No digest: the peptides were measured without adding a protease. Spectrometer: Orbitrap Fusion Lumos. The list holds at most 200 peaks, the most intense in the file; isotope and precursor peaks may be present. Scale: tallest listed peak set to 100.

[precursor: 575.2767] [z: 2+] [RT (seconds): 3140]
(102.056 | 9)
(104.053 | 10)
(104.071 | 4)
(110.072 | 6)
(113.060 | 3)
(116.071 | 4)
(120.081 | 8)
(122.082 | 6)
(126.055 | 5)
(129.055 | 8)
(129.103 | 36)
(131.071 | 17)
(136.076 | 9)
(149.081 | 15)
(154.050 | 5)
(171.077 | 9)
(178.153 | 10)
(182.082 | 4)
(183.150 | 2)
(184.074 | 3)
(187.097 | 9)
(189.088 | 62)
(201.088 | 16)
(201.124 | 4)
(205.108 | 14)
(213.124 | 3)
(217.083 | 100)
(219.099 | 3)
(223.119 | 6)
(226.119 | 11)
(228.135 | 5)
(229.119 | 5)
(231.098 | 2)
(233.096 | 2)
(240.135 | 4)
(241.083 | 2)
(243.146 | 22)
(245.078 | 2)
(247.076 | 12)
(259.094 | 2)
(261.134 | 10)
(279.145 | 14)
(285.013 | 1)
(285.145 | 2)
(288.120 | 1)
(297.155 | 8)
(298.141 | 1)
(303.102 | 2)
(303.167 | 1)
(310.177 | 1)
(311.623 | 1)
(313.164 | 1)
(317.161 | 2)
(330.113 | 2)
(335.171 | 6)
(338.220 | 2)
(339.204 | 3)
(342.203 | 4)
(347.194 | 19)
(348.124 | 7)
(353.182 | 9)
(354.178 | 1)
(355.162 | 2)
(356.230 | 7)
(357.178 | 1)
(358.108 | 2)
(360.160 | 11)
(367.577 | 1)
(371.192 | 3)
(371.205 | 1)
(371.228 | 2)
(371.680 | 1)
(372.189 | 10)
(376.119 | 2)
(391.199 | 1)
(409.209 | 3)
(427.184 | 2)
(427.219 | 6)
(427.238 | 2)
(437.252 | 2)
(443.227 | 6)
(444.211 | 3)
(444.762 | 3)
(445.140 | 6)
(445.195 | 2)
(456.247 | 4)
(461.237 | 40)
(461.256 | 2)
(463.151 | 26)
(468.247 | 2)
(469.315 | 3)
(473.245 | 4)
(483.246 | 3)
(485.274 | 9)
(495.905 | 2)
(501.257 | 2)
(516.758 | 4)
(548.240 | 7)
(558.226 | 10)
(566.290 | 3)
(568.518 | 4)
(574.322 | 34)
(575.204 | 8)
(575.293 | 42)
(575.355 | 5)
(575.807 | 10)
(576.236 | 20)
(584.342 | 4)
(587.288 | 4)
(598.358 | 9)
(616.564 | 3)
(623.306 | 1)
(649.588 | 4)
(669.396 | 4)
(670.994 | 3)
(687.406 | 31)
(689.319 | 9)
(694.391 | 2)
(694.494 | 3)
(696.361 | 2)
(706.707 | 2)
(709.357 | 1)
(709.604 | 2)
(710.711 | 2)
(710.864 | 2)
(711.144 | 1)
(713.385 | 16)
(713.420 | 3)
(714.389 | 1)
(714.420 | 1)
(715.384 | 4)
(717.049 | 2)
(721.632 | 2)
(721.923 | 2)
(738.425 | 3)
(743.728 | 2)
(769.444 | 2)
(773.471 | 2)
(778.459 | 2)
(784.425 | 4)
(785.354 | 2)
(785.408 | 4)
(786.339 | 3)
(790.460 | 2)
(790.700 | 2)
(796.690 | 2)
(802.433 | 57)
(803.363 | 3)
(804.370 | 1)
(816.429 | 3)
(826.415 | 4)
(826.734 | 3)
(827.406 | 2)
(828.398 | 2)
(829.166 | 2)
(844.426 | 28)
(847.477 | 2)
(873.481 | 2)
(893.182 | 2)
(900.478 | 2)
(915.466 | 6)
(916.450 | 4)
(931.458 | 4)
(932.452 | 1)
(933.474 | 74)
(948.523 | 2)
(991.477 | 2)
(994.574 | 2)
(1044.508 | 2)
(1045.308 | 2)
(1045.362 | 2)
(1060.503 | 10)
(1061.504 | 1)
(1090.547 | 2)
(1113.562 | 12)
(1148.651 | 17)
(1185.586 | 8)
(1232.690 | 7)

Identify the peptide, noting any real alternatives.
SEMDLINKEA
How sure: 0.99

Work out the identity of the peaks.
b2 at 217.083; y8 at 933.474; a2 at 189.088; y7 at 802.433; y4 at 461.237; y6 at 687.406; b4 at 463.151; internal NK at 243.146; y3 at 347.194; y2-18 at 201.088; internal MD at 247.076; internal MDL at 360.160; b9 at 1060.503; b5-18 at 558.226; internal NKE at 372.189; Imm-M at 104.053; b6 at 689.319; internal INKE at 485.274; Imm-E at 102.056; b3 at 348.124; internal INK at 356.230; y8-18 at 915.466; b4-18 at 445.140; y4-18 at 443.227; internal DL at 229.119; internal IN at 228.135; internal DL-28 at 201.124; internal DLI at 342.203; internal MDLI at 473.245; b8 at 931.458; internal DLIN at 456.247; y8-17 at 916.450; y6-18 at 669.396; y7-18 at 784.425; y7-17 at 785.408; y4-17 at 444.211; internal LINK at 469.315; b7-17 at 786.339; b7 at 803.363; y2 at 219.099; y9-18 at 1044.508; internal EMD-18 at 358.108; b7-18 at 785.354; internal EMD at 376.119; b3-18 at 330.113; b7+i at 804.370; internal NKE-18 at 354.178; b9+i at 1061.504

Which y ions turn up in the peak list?
y2, y3, y4, y6, y7 and y8.